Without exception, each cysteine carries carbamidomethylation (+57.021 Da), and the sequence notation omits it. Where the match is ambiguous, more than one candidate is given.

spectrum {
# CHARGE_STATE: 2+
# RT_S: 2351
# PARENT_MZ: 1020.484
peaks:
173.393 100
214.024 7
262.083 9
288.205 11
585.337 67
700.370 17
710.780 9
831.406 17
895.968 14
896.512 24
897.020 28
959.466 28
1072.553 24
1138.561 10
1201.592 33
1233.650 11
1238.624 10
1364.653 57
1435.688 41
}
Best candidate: MVTCLAYELQMDPAELR (prob. 0.99)
Mods: only the fixed ones; Elemental formula: C87H142N22O28S3; Intensity explained: 57%; Species: Ferrimicrobium acidiphilum; Measured neutral mass: 2038.953 Da; Residues whose order the peaks leave open: M1-L5, P13-E15, L16-R17
Fragment matches: y2 at 288.205, y5 at 585.337, y6 at 700.370, y7 at 831.406, y8 at 959.466, y9 at 1072.553, y10 at 1201.592, y11 at 1364.653, y12 at 1435.688

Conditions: Organism(s): Ferrimicrobium acidiphilum DSM 19497. Experimental condition: run type: fraction series; strain: DSM 19497; material: cells; fraction: basic reverse phase fraction 11. Protease used: trypsin. Instrument = Orbitrap Fusion; fragmentation = HCD.